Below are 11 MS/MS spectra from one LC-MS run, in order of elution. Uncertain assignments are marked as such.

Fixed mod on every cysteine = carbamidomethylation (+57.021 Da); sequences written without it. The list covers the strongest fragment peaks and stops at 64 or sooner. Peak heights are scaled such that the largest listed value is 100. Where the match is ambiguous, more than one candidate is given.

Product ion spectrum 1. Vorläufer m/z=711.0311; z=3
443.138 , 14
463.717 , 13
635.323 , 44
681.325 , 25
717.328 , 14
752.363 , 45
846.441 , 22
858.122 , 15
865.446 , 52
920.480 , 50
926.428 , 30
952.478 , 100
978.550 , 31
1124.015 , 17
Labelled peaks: 681.33 -> y6 | 752.36 -> y7 | 865.45 -> y8 | 846.44 -> y15++ | 952.48 -> y17++ | 635.32 -> y17+++ | 926.43 -> b8 | 463.72 -> b8++ | 920.48 -> y17-CH4SO++
Best match: LNPDDDKQNILLAGM(+15.99)SDKK 0.90
Modified residues: oxidation on M15
Error: +4.1 ppm
Order not fixed by the main ion series: L1-N2, P3-D4, D5-Q8, N9-L11, G14-K19

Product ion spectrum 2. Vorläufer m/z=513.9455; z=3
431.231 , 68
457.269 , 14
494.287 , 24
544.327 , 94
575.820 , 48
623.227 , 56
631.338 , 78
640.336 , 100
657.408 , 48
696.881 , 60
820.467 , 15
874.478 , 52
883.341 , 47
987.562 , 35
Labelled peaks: 874.48 -> y7 | 987.56 -> y8 | 494.29 -> y8++ | 575.82 -> y9++ | 696.88 -> y11++ | 640.34 -> b10++ | 631.34 -> b10-H2O++
Best match: FLEYLDKDRVNK 0.90
Modified residues: none
Error: +3.5 ppm
Order not fixed by the main ion series: L2-E3, D6-V10, N11-K12

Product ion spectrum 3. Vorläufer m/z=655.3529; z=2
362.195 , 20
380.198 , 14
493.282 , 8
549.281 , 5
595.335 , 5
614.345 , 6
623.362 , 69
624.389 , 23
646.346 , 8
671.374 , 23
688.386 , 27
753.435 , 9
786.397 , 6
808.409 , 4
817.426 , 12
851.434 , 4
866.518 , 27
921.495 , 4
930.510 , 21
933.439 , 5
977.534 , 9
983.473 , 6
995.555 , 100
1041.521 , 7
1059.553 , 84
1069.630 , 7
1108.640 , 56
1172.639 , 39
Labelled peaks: 688.39 -> y6 | 817.43 -> y7 | 930.51 -> y8 | 1059.55 -> y9 | 1172.64 -> y10 | 380.20 -> b3 | 493.28 -> b4 | 624.39 -> y6-CH4SO | 866.52 -> y8-CH4SO | 995.56 -> y9-CH4SO | 1108.64 -> y10-CH4SO | 646.35 -> precursor-H2O++
Best match: HLELEPM(+15.99)IVGR 0.99
Modified residues: oxidation on M7
Error: +4.0 ppm
Order not fixed by the main ion series: P6-R11

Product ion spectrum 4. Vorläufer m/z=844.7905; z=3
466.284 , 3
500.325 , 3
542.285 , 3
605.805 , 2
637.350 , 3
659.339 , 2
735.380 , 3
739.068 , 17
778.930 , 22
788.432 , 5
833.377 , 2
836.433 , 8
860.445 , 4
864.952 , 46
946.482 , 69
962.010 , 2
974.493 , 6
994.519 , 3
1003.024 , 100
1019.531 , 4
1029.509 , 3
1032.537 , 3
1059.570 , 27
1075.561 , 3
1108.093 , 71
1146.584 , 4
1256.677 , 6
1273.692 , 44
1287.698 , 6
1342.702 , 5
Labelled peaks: 860.45 -> y9 | 1256.68 -> y13 | 778.93 -> y16++ | 836.43 -> y17++ | 864.95 -> y18++ | 946.48 -> y19++ | 1003.02 -> y20++ | 1059.57 -> y21++ | 1108.09 -> y22++ | 739.07 -> y22+++ | 994.52 -> y20-NH3++ | 659.34 -> internal PILYGD
Best match: LGFPILYGDGSRPSVLQSAGVSSPK 0.90
Modified residues: none
Error: +4.5 ppm
Order not fixed by the main ion series: L1-F3, G10-R12, P13-L16, Q17-K25

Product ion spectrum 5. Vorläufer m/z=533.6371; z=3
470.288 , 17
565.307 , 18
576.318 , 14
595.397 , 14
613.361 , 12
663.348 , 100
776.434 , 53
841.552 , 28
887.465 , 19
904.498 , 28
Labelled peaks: 576.32 -> y5 | 663.35 -> y6 | 776.43 -> y7 | 904.50 -> y8 | 565.31 -> y10++ | 887.47 -> y8-NH3
Best match: IGLVSPQQISAWATK 0.90
Modified residues: none
Error: +4.2 ppm
Organism: Arabidopsis thaliana
Order not fixed by the main ion series: I1-S5, P6-Q7, A11-K15

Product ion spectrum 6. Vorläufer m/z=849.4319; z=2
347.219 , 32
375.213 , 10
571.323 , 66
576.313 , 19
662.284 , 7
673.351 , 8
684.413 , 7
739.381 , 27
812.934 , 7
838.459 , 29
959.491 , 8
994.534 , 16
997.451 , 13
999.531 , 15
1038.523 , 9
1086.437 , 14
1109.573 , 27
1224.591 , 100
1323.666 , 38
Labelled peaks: 576.31 -> y5 | 739.38 -> y6 | 838.46 -> y7 | 994.53 -> y9 | 1109.57 -> y10 | 1224.59 -> y11 | 1323.67 -> y12 | 959.49 -> b10
Best match: LGGFVDDGVVYGQLMK 0.90
Modified residues: none
Error: -0.1 ppm
Order not fixed by the main ion series: L1-F4, G8-V9, G12-K16

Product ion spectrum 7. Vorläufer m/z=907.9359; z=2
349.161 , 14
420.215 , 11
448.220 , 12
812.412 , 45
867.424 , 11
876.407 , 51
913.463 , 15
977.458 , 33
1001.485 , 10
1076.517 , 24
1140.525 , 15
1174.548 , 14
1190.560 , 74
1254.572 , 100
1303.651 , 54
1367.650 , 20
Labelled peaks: 876.41 -> y6 | 977.46 -> y7 | 1140.53 -> y8 | 1254.57 -> y9 | 1367.65 -> y10 | 448.22 -> b4 | 812.41 -> y6-CH4SO | 913.46 -> y7-CH4SO | 1076.52 -> y8-CH4SO | 1190.56 -> y9-CH4SO | 1303.65 -> y10-CH4SO
Best match: VSNFLNYTPFM(+15.99)YFR 0.90
Modified residues: oxidation on M11
Error: +4.1 ppm
Order not fixed by the main ion series: V1-F4, P9-R14

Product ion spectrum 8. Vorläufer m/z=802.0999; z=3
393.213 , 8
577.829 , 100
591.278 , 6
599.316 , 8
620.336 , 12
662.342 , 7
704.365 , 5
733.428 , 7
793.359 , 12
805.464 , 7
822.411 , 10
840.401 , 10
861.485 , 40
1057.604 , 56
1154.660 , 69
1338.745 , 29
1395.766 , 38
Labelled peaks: 620.34 -> y6 | 733.43 -> y7 | 861.49 -> y9 | 1057.60 -> y11 | 1154.66 -> y12 | 577.83 -> y12++ | 1338.75 -> y14 | 1395.77 -> y15 | 393.21 -> b4-H2O
Best match: (-17.03)-QVSLPTATLDGPSPPVGALSSALSR 0.90
Modified residues: cyclisation to pyroglutamate on the N-terminus
Error: +5.5 ppm
Organism: Arabidopsis thaliana
Order not fixed by the main ion series: Q1-D10, P12-S13, P15-V16, G17-A18, S20-R25

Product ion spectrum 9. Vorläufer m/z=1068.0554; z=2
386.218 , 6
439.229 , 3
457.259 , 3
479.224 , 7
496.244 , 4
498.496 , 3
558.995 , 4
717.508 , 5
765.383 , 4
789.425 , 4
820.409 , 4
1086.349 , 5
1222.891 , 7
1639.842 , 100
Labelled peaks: 386.22 -> y4 | 457.26 -> y5 | 1639.84 -> y16 | 496.24 -> b6 | 765.38 -> b9 | 479.22 -> b6-NH3
Best match: AGNPGVPTASEWIADVLAPGGR 0.60

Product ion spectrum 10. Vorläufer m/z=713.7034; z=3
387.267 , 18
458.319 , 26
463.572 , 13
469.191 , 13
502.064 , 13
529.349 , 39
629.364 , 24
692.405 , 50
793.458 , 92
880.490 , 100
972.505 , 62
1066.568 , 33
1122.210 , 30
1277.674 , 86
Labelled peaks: 387.27 -> y3 | 529.35 -> y5 | 692.41 -> y6 | 793.46 -> y7 | 880.49 -> y8 | 1066.57 -> y9 | 1277.67 -> y11
Best match: DLITNGFTPNWSTYAALVR 0.90
Modified residues: none
Error: +4.1 ppm
Order not fixed by the main ion series: D1-T8, P9-N10, L17-R19

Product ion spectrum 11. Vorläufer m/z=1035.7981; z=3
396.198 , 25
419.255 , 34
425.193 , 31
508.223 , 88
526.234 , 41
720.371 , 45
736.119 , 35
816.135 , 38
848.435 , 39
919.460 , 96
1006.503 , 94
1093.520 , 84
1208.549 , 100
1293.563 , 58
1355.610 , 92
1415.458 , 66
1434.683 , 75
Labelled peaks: 720.37 -> y6 | 848.44 -> y7 | 919.46 -> y8 | 1006.50 -> y9 | 1093.52 -> y10 | 1208.55 -> y11 | 1355.61 -> y12 | 425.19 -> b4-H2O | 526.23 -> b5-H2O
Best match: (-17.03)-QMVTTFGM(+15.99)SDIGPWSLM(+15.99)DSSAQSDVIMR 0.85 or (-17.03)-QM(+15.99)VTTFGMSDIGPWSLM(+15.99)DSSAQSDVIMR 0.05
Modified residues: cyclisation to pyroglutamate on the N-terminus, oxidation on M8 and oxidation on M17
Error: +4.0 ppm
Order not fixed by the main ion series: Q1-L16, S23-R28

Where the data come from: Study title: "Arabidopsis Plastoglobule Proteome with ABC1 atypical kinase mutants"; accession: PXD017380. Species sampled: Arabidopsis thaliana. Protein cleavage by trypsin. Source instrument: Q Exactive.